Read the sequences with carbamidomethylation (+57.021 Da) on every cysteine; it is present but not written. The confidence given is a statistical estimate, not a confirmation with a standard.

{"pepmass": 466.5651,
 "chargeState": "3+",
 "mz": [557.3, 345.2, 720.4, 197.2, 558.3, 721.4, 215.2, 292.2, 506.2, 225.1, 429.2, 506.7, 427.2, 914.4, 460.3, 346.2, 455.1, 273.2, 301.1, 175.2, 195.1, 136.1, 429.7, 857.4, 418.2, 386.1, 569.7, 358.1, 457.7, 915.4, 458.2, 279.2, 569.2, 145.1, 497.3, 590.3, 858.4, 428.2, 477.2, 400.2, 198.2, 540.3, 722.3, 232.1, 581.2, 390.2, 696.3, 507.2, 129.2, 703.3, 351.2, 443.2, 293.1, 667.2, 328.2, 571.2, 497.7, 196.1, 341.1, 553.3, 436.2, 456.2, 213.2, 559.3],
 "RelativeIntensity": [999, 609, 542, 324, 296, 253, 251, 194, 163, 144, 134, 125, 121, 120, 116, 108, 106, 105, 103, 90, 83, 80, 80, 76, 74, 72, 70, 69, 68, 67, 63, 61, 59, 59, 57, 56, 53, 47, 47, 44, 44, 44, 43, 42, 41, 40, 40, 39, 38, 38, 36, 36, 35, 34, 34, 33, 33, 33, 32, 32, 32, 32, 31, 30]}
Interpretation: ELGSPGHYPDLGR (near certain)
Modified residues: none; Chemical formula: C61H92N18O20; Error: -0.0 ppm; Share of listed intensity explained: 60%; Bonds covered: 9 of 12; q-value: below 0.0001; Protein match: Alpha-glucosidase (Tery_4624, Q10VX8); Measured neutral mass: 1396.673 Da; Stretches of unproven order: E1-S4
Marked peaks: 136.1 is imm. Y | 175.2 is y1 | 215.2 is a2 or y2-NH3 | 225.1 is b2-H2O | 232.1 is y2 | 279.2 is y5^2+ | 328.2 is y3-NH3 | 345.2 is y3 | 429.2 is y7^2+ | 443.2 is y4-NH3 | 460.3 is y4 | 506.2 is y9^2+ | 540.3 is y5-NH3 | 557.3 is y5 | 558.3 is y5 isotope | 703.3 is y6-NH3 | 720.4 is y6 | 721.4 is y6 isotope | 857.4 is y7 | 858.4 is y7 isotope | 914.4 is y8 | 915.4 is y8 isotope

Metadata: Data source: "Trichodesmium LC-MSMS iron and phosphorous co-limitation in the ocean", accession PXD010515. The sample derives from Trichodesmium erythraeum IMS101. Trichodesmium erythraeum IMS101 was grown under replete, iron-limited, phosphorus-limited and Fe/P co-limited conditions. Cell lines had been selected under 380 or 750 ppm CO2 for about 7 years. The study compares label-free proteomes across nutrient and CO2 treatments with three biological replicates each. The sample: strain: IMS101. Enzyme: trypsin. Instrument of acquisition: Orbitrap Fusion. Low-resolution MS/MS; allow 0.5 m/z on fragment masses.